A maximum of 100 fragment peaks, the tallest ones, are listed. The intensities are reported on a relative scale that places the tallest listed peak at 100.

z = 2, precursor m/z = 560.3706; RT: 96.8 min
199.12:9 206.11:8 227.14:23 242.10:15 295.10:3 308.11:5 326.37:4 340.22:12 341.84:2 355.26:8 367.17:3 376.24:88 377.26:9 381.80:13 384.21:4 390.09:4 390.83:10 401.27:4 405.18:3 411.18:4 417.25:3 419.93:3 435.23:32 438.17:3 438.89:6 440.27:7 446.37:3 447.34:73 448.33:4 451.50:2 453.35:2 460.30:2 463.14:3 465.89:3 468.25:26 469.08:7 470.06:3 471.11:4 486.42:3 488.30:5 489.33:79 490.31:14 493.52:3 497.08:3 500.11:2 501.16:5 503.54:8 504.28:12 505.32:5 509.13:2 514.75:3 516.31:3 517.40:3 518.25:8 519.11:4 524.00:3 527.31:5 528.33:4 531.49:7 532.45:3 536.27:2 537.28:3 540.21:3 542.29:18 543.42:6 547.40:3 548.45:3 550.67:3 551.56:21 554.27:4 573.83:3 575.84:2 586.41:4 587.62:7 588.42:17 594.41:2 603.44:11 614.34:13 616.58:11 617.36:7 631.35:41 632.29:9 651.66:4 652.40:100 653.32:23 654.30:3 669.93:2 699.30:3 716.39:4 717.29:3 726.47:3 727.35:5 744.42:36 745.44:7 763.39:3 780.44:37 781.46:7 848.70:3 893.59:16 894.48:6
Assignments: 376.24 -> y1 +K(+229.16), 489.33 -> y2 +L, 652.40 -> y3 +Y, 780.44 -> y4 +Q, 390.83 -> y4++, 893.59 -> y5 +L, 447.34 -> y5++, 504.28 -> y6++ +L, 227.14 -> b2 +IL, 340.22 -> b3 +L, 468.25 -> b4 +Q, 631.35 -> b5 +Y, 744.42 -> b6 +L, 763.39 -> y4-NH3, 614.34 -> b5-NH3, 726.47 -> b6-H2O, 199.12 -> a2, 551.56 -> precursor-H2O++, 377.26 -> y1 13C, 469.08 -> b4 13C, 490.31 -> y2 13C, 632.29 -> b5 13C, 653.32 -> y3 13C, 745.44 -> b6 13C, 781.46 -> y4 13C, 894.48 -> y5 13C
Candidates, best first: {"ILLQYLK(+229.16)": "high"}
Formula: C52[13C]4H95N10[15N]O12
Mass error: +0.0 ppm
Intensity explained: 64%
Backbone bonds with an ion: 6 of 6
Observed mass: 1118.727 Da
Stretches of unproven order: none

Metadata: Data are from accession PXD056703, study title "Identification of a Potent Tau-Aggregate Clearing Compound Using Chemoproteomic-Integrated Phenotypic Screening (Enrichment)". Biological source: Homo sapiens. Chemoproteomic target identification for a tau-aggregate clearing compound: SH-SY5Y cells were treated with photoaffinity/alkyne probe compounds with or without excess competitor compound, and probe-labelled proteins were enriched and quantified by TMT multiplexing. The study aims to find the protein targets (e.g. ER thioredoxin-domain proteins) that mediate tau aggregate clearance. Sample conditions: strain: SH-SY5Y; material: cell lysate; extract: streptavidin enrichment of probe-labelled proteins. Peptides were produced with trypsin as the protease. Fragmentation: CID; instrument: Orbitrap Fusion Lumos. The fragment scans are low resolution (about ±0.5 m/z).